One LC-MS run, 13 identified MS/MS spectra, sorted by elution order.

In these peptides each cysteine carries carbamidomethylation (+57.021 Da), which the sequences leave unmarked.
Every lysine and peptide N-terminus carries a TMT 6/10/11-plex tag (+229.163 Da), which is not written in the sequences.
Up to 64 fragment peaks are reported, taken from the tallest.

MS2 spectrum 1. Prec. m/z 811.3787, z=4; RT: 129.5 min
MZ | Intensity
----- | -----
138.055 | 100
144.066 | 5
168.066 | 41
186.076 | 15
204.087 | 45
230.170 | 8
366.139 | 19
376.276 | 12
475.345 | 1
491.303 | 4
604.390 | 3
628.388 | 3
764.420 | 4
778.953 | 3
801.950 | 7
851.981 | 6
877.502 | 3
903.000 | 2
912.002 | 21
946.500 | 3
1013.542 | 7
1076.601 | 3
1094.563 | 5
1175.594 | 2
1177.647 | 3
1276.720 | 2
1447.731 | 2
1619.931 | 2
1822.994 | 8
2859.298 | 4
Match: N(+1622.58)VTAQICIDK
ID confidence: probable, 90%
Alternative assignments: none close
Matched intensity: 91% | Organism: Homo sapiens | Order not fixed by the main ion series: A4-Q5
Marked peaks: 138.055 -> oxonium HexNAc fragment, 144.066 -> oxonium HexNAc fragment, 168.066 -> oxonium HexNAc-2H2O, 186.076 -> oxonium HexNAc-H2O, 204.087 -> oxonium HexNAc, 230.170 -> intact tag, 366.139 -> oxonium HexHexNAc, 376.276 -> y1, 491.303 -> y2, 604.390 -> y3, 764.420 -> y4, 877.502 -> y5, 912.002 -> Y1^2, 1013.542 -> Y2^2, 1076.601 -> y7, 1094.563 -> Y3^2, 1175.594 -> Y4^2, 1177.647 -> y8, 1276.720 -> y9, 1619.931 -> Y0, 1822.994 -> Y1

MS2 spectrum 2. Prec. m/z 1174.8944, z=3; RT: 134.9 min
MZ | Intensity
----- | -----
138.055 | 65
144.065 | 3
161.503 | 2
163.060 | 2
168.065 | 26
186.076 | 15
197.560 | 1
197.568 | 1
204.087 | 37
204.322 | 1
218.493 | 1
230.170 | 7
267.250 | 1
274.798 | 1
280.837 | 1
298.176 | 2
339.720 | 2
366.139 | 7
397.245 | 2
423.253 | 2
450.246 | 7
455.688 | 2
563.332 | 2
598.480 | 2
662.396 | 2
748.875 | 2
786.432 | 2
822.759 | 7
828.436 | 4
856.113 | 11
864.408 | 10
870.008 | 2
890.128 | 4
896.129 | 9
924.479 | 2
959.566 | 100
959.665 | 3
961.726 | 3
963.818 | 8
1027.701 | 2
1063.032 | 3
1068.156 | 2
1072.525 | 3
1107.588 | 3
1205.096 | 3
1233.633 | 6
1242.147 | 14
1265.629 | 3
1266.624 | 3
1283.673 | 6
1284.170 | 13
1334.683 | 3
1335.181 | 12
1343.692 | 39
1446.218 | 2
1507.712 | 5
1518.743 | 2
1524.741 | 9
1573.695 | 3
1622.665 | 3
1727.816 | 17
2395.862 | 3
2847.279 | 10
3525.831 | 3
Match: SSCGKENTSDPSLVIAFGR, glycosylated (about 1038 Da of glycan, composition uncertain), taking the precursor as the M+1 isotope peak
ID confidence: probable, 90%
Alternative assignments: none close
Marked peaks: 138.055 -> oxonium HexNAc fragment, 144.065 -> oxonium HexNAc fragment, 168.065 -> oxonium HexNAc-2H2O, 186.076 -> oxonium HexNAc-H2O, 204.087 -> oxonium HexNAc, 230.170 -> intact tag, 298.176 -> int. PSL, 366.139 -> oxonium HexHexNAc, 397.245 -> int. PSLV, 423.253 -> y8-NH3^2, 450.246 -> y4, 563.332 -> y5, 662.396 -> y6, 828.436 -> Y0^3, 896.129 -> Y1^3, 959.566 -> y9, 963.818 -> Y2^3, 1107.588 -> b6, 1242.147 -> Y0^2, 1343.692 -> Y1^2, 1507.712 -> b10-NH3, 1524.741 -> b10

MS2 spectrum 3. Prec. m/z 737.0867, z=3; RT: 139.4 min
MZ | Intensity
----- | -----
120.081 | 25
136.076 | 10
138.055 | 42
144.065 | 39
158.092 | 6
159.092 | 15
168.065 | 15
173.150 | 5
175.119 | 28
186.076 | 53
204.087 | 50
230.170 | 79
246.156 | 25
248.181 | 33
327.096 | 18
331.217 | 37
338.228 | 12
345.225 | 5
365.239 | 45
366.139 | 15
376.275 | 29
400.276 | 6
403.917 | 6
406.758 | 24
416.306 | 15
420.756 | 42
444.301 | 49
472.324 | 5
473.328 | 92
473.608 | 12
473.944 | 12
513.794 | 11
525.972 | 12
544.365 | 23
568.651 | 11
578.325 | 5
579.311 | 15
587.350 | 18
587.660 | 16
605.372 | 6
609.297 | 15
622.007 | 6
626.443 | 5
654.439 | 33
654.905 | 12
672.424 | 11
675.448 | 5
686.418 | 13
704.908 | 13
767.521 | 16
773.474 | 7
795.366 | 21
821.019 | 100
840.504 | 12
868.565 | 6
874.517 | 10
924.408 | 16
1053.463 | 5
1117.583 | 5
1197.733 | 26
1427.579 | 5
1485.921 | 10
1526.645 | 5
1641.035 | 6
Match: TLPILTTQAPK and O-linked sugar of composition HexNAc2Hex1 (+568.212 Da), position not fixed by the fragments
ID confidence: probable, 90%
Alternative assignments: none close
Marked peaks: 138.055 -> oxonium HexNAc fragment, 144.065 -> oxonium HexNAc fragment, 168.065 -> oxonium HexNAc-2H2O, 186.076 -> oxonium HexNAc-H2O, 204.087 -> oxonium HexNAc, 230.170 -> intact tag, 331.217 -> b1, 366.139 -> oxonium HexHexNAc, 376.275 -> y1, 416.306 -> a2, 444.301 -> b2, 473.328 -> y2, 544.365 -> y3, 626.443 -> a4, 654.439 -> b4, 672.424 -> y4, 767.521 -> b5, 773.474 -> y5, 821.019 -> Y0^2, 868.565 -> b6, 874.517 -> y6, 1197.733 -> y9, 1641.035 -> Y0

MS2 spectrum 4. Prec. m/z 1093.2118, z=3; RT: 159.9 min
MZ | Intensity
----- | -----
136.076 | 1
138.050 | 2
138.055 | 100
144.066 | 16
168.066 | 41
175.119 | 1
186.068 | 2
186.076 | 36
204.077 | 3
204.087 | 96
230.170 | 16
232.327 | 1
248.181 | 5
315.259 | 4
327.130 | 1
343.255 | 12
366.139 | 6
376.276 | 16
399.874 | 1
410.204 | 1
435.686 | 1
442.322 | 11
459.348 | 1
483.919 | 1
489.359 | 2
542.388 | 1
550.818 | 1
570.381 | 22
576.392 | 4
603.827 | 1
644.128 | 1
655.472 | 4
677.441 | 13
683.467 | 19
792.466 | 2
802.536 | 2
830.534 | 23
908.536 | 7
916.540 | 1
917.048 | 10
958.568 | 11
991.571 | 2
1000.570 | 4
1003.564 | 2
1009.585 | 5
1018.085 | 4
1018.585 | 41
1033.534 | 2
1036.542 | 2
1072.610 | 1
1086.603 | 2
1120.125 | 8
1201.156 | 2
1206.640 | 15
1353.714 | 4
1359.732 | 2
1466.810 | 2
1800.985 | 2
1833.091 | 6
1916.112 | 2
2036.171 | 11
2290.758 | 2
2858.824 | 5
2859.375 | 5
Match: LVQLFPNDTSLK with an N-glycan of about 1445 Da, composition not settled
ID confidence: probable, 90%
Alternative assignments: none close
Marked peaks: 138.055 -> oxonium HexNAc fragment, 144.066 -> oxonium HexNAc fragment, 168.066 -> oxonium HexNAc-2H2O, 186.076 -> oxonium HexNAc-H2O, 204.087 -> oxonium HexNAc, 230.170 -> intact tag, 315.259 -> a1, 327.130 -> int. PND, 343.255 -> b1, 366.139 -> oxonium HexHexNAc, 376.276 -> y1, 442.322 -> b2, 489.359 -> y2, 542.388 -> a3, 570.381 -> b3, 576.392 -> y3, 655.472 -> a4, 677.441 -> y4, 683.467 -> b4, 792.466 -> y5, 802.536 -> a5, 830.534 -> b5, 917.048 -> Y0^2, 1003.564 -> y7, 1018.585 -> Y1^2, 1120.125 -> Y2^2, 1201.156 -> Y3^2, 1833.091 -> Y0, 2036.171 -> Y1

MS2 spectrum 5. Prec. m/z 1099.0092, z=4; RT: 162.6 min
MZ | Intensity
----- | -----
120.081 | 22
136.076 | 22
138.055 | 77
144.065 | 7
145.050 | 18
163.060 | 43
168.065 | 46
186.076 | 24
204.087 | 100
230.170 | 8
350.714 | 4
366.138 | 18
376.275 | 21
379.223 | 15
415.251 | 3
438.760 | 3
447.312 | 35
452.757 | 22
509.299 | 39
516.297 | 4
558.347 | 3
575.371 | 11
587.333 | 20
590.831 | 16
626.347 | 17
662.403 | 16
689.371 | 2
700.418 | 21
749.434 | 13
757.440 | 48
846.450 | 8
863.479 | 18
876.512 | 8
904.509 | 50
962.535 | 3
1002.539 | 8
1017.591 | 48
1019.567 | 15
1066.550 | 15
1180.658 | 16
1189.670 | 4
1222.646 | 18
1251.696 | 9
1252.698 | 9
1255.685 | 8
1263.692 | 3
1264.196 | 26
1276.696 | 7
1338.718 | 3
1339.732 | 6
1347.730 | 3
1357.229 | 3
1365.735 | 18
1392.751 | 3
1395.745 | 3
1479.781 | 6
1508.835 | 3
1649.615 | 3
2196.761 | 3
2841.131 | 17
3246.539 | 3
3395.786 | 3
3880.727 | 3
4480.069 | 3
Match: GQTALGFLYASGLGVN(+1864.63)SSQAK isolated at M+1
ID confidence: probable, 90%
Alternative assignments: none close
Matched intensity: 74% | Organism: Homo sapiens | Order not fixed by the main ion series: G1-Q2, G14-V15
Marked peaks: 120.081 -> Imm-F, 136.076 -> Imm-Y, 138.055 -> oxonium HexNAc fragment, 144.065 -> oxonium HexNAc fragment, 168.065 -> oxonium HexNAc-2H2O, 186.076 -> oxonium HexNAc-H2O, 204.087 -> oxonium HexNAc, 230.170 -> intact tag, 366.138 -> oxonium HexHexNAc, 376.275 -> y1, 415.251 -> b2, 447.312 -> y2, 516.297 -> b3, 558.347 -> y3-NH3, 575.371 -> y3, 587.333 -> b4, 662.403 -> y4, 700.418 -> b5, 749.434 -> y5, 757.440 -> b6, 846.450 -> y6-NH3, 863.479 -> y6, 876.512 -> a7, 904.509 -> b7, 1002.539 -> y8-NH3, 1017.591 -> b8, 1019.567 -> y8, 1180.658 -> b9, 1189.670 -> y10, 1251.696 -> b10, 1252.698 -> b10 isotope, 1264.196 -> Y0^2, 1276.696 -> y11, 1338.718 -> b11, 1339.732 -> b11 isotope, 1347.730 -> y12, 1365.735 -> Y1^2, 1395.745 -> b12, 1508.835 -> b13

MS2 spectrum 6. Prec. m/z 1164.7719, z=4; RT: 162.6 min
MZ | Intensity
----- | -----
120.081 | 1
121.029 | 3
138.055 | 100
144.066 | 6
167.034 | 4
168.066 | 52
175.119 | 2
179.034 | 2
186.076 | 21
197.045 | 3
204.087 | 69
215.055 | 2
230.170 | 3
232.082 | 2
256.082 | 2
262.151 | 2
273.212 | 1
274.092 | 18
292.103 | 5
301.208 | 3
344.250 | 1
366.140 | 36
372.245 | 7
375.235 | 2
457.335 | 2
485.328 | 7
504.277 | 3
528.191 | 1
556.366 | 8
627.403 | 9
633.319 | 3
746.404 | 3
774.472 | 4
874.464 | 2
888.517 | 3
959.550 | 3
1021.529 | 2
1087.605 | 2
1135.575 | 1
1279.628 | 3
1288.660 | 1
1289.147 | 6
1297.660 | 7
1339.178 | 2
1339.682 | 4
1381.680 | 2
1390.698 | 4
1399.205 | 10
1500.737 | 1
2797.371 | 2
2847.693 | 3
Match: AALAAFNAQNNGSNFQLEEISR plus an N-glycan near 2061 Da; its composition is open, taking the precursor as the M+1 isotope peak
ID confidence: probable, 90%
Alternative assignments: none close
Marked peaks: 120.081 -> Imm-F, 138.055 -> oxonium HexNAc fragment, 144.066 -> oxonium HexNAc fragment, 168.066 -> oxonium HexNAc-2H2O, 175.119 -> y1, 186.076 -> oxonium HexNAc-H2O, 204.087 -> oxonium HexNAc, 230.170 -> intact tag, 262.151 -> y2, 273.212 -> a1, 301.208 -> b1, 344.250 -> a2, 366.140 -> oxonium HexHexNAc, 372.245 -> b2, 375.235 -> y3, 457.335 -> a3, 485.328 -> b3, 504.277 -> y4, 528.191 -> oxonium Hex2HexNAc, 556.366 -> b4, 627.403 -> b5, 633.319 -> y5, 746.404 -> y6, 774.472 -> b6, 874.464 -> y7, 888.517 -> b7, 959.550 -> b8, 1021.529 -> y8, 1087.605 -> b9, 1135.575 -> y9, 1279.628 -> y11, 1399.205 -> Y1^2, 1500.737 -> Y2^2

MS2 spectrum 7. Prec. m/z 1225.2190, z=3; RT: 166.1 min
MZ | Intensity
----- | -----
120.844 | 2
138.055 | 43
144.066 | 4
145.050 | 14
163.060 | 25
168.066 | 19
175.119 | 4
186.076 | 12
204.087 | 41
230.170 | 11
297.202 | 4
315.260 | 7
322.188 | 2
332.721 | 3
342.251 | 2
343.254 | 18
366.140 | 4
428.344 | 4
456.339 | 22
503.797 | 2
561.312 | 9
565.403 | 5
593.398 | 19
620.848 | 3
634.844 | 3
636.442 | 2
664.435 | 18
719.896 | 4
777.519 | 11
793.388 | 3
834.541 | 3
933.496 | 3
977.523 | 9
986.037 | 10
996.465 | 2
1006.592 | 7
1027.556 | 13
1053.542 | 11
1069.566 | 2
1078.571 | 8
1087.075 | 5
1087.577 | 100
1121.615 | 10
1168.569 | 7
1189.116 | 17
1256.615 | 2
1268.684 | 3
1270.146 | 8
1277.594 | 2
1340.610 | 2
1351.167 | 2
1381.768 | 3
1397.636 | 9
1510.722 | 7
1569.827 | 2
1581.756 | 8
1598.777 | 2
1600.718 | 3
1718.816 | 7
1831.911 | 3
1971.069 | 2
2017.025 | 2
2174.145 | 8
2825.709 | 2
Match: LLHALGGDDFLGMLN(+1702.58)R
ID confidence: probable, 90%
Alternative assignments: none close
Matched intensity: 74% | Organism: Homo sapiens | Order not fixed by the main ion series: G7-D8, L14-N15
Marked peaks: 138.055 -> oxonium HexNAc fragment, 144.066 -> oxonium HexNAc fragment, 168.066 -> oxonium HexNAc-2H2O, 175.119 -> y1, 186.076 -> oxonium HexNAc-H2O, 204.087 -> oxonium HexNAc, 230.170 -> intact tag, 297.202 -> b3^2, 315.260 -> a1, 322.188 -> int. LHA, 332.721 -> b4^2, 343.254 -> b1, 366.140 -> oxonium HexHexNAc, 428.344 -> a2, 456.339 -> b2, 503.797 -> b8^2, 561.312 -> b9^2, 565.403 -> a3, 593.398 -> b3, 634.844 -> b10^2, 636.442 -> a4, 664.435 -> b4, 719.896 -> b12^2, 777.519 -> b5, 834.541 -> b6, 986.037 -> Y0^2, 1006.592 -> b8, 1087.577 -> Y1^2, 1121.615 -> b9, 1189.116 -> Y2^2, 1268.684 -> b10, 1270.146 -> Y3^2, 1351.167 -> Y4^2, 1381.768 -> b11, 1569.827 -> b13, 1971.069 -> Y0, 2174.145 -> Y1

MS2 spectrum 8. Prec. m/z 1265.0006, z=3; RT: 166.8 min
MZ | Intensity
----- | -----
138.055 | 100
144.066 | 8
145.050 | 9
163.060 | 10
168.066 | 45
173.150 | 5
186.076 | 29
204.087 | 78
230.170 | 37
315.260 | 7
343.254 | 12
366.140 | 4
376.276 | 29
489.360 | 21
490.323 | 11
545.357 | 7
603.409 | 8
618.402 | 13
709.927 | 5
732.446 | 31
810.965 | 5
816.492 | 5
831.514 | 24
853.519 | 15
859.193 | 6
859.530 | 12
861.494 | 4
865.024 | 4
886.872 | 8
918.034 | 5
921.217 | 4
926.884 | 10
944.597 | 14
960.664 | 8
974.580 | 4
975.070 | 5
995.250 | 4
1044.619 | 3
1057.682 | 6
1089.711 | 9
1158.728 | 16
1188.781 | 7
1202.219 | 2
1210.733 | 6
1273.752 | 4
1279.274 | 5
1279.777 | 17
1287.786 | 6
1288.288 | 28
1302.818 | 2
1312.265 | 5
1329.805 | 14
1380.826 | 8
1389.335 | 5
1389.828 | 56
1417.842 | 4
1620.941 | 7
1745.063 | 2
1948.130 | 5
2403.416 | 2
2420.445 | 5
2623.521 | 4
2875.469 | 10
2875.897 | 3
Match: IFLKEVN(+1216.42)DTLLVNELK isolated at M+1
ID confidence: probable, 90%
Alternative assignments: none close
Matched intensity: 77% | Organism: Homo sapiens | Order not fixed by the main ion series: none
Marked peaks: 138.055 -> oxonium HexNAc fragment, 144.066 -> oxonium HexNAc fragment, 168.066 -> oxonium HexNAc-2H2O, 186.076 -> oxonium HexNAc-H2O, 204.087 -> oxonium HexNAc, 230.170 -> intact tag, 315.260 -> a1, 343.254 -> b1, 366.140 -> oxonium HexHexNAc, 376.276 -> y1, 489.360 -> y2, 490.323 -> b2, 545.357 -> b5^2, 603.409 -> b3, 618.402 -> y3, 732.446 -> y4, 816.492 -> b10^2, 831.514 -> y5, 859.193 -> Y0^3, 859.530 -> Y0^3 isotope, 926.884 -> Y1^3, 944.597 -> y6, 960.664 -> b4, 1057.682 -> y7, 1089.711 -> b5, 1158.728 -> y8, 1188.781 -> b6, 1273.752 -> y9, 1288.288 -> Y0^2, 1302.818 -> b7, 1389.828 -> Y1^2, 1417.842 -> b8, 1745.063 -> b11

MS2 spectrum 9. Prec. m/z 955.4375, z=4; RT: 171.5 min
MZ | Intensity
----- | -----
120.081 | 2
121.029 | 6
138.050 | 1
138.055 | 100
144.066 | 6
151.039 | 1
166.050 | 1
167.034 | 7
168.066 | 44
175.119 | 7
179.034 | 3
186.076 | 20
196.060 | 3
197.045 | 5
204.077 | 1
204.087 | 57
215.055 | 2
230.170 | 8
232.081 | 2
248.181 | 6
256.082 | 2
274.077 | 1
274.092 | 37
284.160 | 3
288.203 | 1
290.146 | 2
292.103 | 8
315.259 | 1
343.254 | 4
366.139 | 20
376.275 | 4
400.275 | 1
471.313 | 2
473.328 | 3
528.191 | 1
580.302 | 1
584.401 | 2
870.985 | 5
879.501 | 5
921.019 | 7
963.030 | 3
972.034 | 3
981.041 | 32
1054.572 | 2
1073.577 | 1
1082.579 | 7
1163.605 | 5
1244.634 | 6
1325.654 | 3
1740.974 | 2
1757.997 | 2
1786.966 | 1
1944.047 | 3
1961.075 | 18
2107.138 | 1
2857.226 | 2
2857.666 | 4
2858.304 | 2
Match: LGALN(+2059.73)SSLQLLEDR isolated at M+1
ID confidence: probable, 90%
Alternative assignments: none close
Matched intensity: 81% | Organism: Homo sapiens | Order not fixed by the main ion series: N5-E12
Marked peaks: 138.055 -> oxonium HexNAc fragment, 144.066 -> oxonium HexNAc fragment, 168.066 -> oxonium HexNAc-2H2O, 175.119 -> y1, 186.076 -> oxonium HexNAc-H2O, 204.087 -> oxonium HexNAc, 230.170 -> intact tag, 274.092 -> oxonium NeuAc-H2O, 290.146 -> y2, 292.103 -> oxonium NeuAc, 315.259 -> a1, 343.254 -> b1, 366.139 -> oxonium HexHexNAc, 400.275 -> b2, 471.313 -> b3, 528.191 -> oxonium Hex2HexNAc, 584.401 -> b4, 879.501 -> Y0^2, 981.041 -> Y1^2, 1082.579 -> Y2^2, 1163.605 -> Y3^2, 1244.634 -> Y4^2, 1325.654 -> Y5^2, 1757.997 -> Y0, 1961.075 -> Y1, 2107.138 -> Y1+Fuc

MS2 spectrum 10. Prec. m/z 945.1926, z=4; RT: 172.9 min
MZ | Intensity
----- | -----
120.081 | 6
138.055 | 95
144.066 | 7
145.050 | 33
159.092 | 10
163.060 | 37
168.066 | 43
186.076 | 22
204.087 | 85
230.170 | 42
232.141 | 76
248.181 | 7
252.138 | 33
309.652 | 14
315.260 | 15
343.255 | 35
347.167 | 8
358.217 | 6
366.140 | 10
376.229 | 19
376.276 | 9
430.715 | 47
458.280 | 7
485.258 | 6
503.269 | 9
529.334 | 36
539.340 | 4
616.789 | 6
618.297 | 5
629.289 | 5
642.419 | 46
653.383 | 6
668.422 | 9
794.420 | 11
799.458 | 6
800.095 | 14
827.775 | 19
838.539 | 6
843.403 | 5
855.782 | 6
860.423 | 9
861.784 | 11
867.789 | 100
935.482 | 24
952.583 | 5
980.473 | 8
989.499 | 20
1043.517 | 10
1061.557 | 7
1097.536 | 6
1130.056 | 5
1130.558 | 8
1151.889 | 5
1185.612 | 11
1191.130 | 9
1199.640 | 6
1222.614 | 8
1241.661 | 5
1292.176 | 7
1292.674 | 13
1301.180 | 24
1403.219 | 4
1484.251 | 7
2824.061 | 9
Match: LWLPVN(+1378.48)LTWADLEDRDGR isolated at M+1
ID confidence: probable, 90%
Alternative assignments: none close
Matched intensity: 74% | Organism: Homo sapiens | Order not fixed by the main ion series: P4-V5, L7-T8, W9-D11, L12-E13, G17-R18
Marked peaks: 138.055 -> oxonium HexNAc fragment, 144.066 -> oxonium HexNAc fragment, 159.092 -> Imm-W, 168.066 -> oxonium HexNAc-2H2O, 186.076 -> oxonium HexNAc-H2O, 204.087 -> oxonium HexNAc, 230.170 -> intact tag, 232.141 -> y2, 252.138 -> y4^2, 309.652 -> y5^2, 315.260 -> a1, 343.255 -> b1, 347.167 -> y3, 366.140 -> oxonium HexHexNAc, 430.715 -> y7^2, 485.258 -> y4-H2O, 503.269 -> y4, 529.334 -> b2, 616.789 -> y10^2, 618.297 -> y5, 642.419 -> b3, 800.095 -> Y0^3, 838.539 -> b5, 843.403 -> y7-NH3, 860.423 -> y7, 867.789 -> Y1^3, 935.482 -> y16^2, 952.583 -> b6, 989.499 -> Y3^3, 1043.517 -> Y4^3, 1097.536 -> Y5^3, 1199.640 -> Y0^2, 1301.180 -> Y1^2

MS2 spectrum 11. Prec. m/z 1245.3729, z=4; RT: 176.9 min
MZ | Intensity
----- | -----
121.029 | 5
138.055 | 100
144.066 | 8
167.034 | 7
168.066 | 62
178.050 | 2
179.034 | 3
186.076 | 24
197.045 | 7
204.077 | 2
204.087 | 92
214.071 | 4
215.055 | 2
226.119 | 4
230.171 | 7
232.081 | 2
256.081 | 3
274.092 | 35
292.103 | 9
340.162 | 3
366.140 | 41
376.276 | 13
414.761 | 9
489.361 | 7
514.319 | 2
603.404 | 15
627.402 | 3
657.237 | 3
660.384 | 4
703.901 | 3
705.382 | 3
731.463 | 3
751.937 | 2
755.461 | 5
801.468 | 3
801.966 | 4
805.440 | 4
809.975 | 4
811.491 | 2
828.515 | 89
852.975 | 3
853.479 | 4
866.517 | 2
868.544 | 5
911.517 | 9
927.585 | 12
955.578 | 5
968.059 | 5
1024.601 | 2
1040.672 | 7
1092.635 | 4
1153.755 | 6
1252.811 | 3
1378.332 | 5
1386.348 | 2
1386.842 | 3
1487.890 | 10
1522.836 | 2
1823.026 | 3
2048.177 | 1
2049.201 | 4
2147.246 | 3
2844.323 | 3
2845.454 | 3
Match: VGQLQLSHN(+2204.77)LSLVILVPQNLK isolated at M+2
ID confidence: probable, 90%
Alternative assignments: none close
Matched intensity: 87% | Organism: Homo sapiens | Order not fixed by the main ion series: V1-Q3, N9-L10
Marked peaks: 138.055 -> oxonium HexNAc fragment, 144.066 -> oxonium HexNAc fragment, 168.066 -> oxonium HexNAc-2H2O, 186.076 -> oxonium HexNAc-H2O, 204.087 -> oxonium HexNAc, 226.119 -> int. PQ, 230.171 -> intact tag, 274.092 -> oxonium NeuAc-H2O, 292.103 -> oxonium NeuAc, 340.162 -> int. PQN, 366.140 -> oxonium HexHexNAc, 376.276 -> y1, 414.761 -> y5^2, 489.361 -> y2, 514.319 -> b3, 603.404 -> y3, 627.402 -> b4, 657.237 -> oxonium HexHexNAcNeuAc, 660.384 -> b10^2, 703.901 -> b11^2, 731.463 -> y4, 751.937 -> b12-NH3^2, 755.461 -> b5, 801.468 -> b13-NH3^2, 801.966 -> b13-NH3^2 isotope, 809.975 -> b13^2, 811.491 -> y5-NH3, 828.515 -> y5, 866.517 -> b14^2, 868.544 -> b6, 927.585 -> y6, 955.578 -> b7, 1040.672 -> y7, 1092.635 -> b8, 1153.755 -> y8, 1252.811 -> y9, 1386.348 -> Y0^2, 1386.842 -> Y0^2 isotope, 1487.890 -> Y1^2

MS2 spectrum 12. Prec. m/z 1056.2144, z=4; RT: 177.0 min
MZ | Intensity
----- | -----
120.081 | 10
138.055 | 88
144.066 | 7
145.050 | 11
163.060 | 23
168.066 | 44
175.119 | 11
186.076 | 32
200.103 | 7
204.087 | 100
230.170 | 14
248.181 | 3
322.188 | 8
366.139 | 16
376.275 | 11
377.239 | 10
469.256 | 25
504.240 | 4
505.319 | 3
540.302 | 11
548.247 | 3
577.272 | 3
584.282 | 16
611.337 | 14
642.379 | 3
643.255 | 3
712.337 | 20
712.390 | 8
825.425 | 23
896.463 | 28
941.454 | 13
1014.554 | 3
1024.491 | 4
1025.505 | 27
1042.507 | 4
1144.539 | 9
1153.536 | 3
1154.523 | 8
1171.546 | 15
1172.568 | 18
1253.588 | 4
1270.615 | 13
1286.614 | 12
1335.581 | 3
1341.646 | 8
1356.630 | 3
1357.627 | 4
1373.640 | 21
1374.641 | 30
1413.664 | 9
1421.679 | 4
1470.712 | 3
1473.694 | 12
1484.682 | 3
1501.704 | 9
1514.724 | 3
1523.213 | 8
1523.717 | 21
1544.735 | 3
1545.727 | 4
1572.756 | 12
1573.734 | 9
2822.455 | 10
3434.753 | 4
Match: FYATN(+1378.48)DTEVAQSNFEALQDFFR isolated at M+1
ID confidence: probable, 90%
Alternative assignments: none close
Matched intensity: 84% | Organism: Homo sapiens | Order not fixed by the main ion series: N5-D6
Marked peaks: 120.081 -> Imm-F, 138.055 -> oxonium HexNAc fragment, 144.066 -> oxonium HexNAc fragment, 168.066 -> oxonium HexNAc-2H2O, 175.119 -> y1, 186.076 -> oxonium HexNAc-H2O, 200.103 -> int. AQ, 204.087 -> oxonium HexNAc, 230.170 -> intact tag, 322.188 -> y2, 366.139 -> oxonium HexHexNAc, 377.239 -> b1, 469.256 -> y3, 540.302 -> b2, 584.282 -> y4, 611.337 -> b3, 712.337 -> y5, 712.390 -> b4, 825.425 -> y6, 896.463 -> y7, 941.454 -> b6, 1024.491 -> b7-H2O, 1025.505 -> y8, 1042.507 -> b7, 1153.536 -> b8-H2O, 1154.523 -> b8-NH3, 1171.546 -> b8, 1172.568 -> y9, 1253.588 -> b9-NH3, 1270.615 -> b9, 1286.614 -> y10, 1341.646 -> b10, 1356.630 -> y11-NH3, 1357.627 -> y11-NH3 isotope, 1373.640 -> y11, 1374.641 -> y11 isotope, 1421.679 -> Y0^2, 1484.682 -> y12-NH3, 1501.704 -> y12, 1523.213 -> Y1^2, 1523.717 -> Y1^2 isotope, 1572.756 -> y13

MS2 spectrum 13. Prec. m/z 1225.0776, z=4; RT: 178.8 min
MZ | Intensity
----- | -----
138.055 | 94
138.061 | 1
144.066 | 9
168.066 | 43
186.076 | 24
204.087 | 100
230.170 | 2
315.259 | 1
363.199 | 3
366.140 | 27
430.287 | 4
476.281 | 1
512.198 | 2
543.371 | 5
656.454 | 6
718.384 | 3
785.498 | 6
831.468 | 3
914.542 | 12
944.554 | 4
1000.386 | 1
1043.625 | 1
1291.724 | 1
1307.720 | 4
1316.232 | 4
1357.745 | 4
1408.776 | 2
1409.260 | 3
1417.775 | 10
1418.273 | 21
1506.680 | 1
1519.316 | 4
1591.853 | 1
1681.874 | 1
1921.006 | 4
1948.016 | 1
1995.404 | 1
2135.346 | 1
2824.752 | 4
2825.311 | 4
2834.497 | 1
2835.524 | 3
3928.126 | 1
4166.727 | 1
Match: LSLLEEPGNGTFTVILNQLTSR carrying about 2264 Da of N-glycan of unsettled composition, taking the precursor as the M+2 isotope peak
ID confidence: probable, 90%
Alternative assignments: none close
Marked peaks: 138.055 -> oxonium HexNAc fragment, 144.066 -> oxonium HexNAc fragment, 168.066 -> oxonium HexNAc-2H2O, 186.076 -> oxonium HexNAc-H2O, 204.087 -> oxonium HexNAc, 230.170 -> intact tag, 315.259 -> a1, 363.199 -> y3, 366.140 -> oxonium HexHexNAc, 430.287 -> b2, 476.281 -> y4, 512.198 -> oxonium HexHexNAcFuc, 543.371 -> b3, 656.454 -> b4, 718.384 -> y6, 785.498 -> b5, 831.468 -> y7, 914.542 -> b6, 944.554 -> y8, 1043.625 -> y9, 1316.232 -> Y0^2, 1417.775 -> Y1^2, 1418.273 -> Y1^2 isotope, 1519.316 -> Y2^2

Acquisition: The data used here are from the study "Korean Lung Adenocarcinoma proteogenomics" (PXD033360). Species sampled: Homo sapiens. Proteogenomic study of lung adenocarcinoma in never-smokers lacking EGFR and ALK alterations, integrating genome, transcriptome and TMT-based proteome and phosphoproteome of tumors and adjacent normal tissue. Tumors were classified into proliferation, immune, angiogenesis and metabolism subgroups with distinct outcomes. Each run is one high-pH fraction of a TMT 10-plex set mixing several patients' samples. Experimental condition: material: lung tissue; clinical group: never-smoker lung adenocarcinoma without EGFR or ALK alteration; extract: tryptic peptides, high-pH reversed-phase fraction, global proteome; fraction: 18. The enzyme used for digestion was trypsin. The peptide ions were fragmented by HCD; the mass spectrometer was Q Exactive.